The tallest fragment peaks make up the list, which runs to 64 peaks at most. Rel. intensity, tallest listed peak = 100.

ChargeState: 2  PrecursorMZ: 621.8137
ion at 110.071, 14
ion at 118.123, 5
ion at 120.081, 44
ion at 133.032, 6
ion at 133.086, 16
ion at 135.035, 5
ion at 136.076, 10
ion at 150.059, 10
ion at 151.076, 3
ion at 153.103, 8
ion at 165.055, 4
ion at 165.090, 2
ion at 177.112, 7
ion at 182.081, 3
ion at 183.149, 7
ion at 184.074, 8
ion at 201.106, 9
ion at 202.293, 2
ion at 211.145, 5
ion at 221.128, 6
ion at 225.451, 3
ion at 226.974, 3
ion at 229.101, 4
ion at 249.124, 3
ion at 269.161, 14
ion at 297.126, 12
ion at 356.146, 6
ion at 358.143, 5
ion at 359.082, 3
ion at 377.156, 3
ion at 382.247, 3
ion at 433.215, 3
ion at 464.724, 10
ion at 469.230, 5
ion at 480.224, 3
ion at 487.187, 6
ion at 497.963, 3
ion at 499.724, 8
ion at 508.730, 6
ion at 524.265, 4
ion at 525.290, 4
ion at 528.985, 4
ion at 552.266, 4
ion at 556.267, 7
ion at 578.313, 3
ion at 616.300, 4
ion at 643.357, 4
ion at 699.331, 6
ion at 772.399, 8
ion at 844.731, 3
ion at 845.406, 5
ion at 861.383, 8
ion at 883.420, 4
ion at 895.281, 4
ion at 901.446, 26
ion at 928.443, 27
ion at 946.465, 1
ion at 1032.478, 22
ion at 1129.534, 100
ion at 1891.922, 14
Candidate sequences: {"IPMEEFNLHL": "99%"}
Monoisotopic mass: 1241.6114 Da | Precursor mass error: +1.1 ppm | Backbone bonds with an ion: 8 of 9 | Measured neutral mass: 1241.613 Da | Residues whose order the peaks leave open: F6-N7
Fragment assignments:
110.071 immonium H
120.081 immonium F
183.149 a2
201.106 internal PM-CO
211.145 b2
229.101 internal PM
269.161 y2
358.143 internal PME
382.247 y3
487.187 internal PMEE
556.267 b9++
643.357 y5
772.399 y6
861.383 b7
883.420 y7-H2O
901.446 y7
1032.478 y8
1129.534 y9

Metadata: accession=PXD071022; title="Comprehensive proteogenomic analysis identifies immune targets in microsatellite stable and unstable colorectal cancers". Sample origin: Homo sapiens. Experimental condition: material: primary tumor tissue (rectum); clinical group: rectum adenocarcinoma; extract: HLA class I peptides (W6/32 immunoprecipitation). Protease digestion: not performed. Spectra were acquired on Orbitrap Ascend.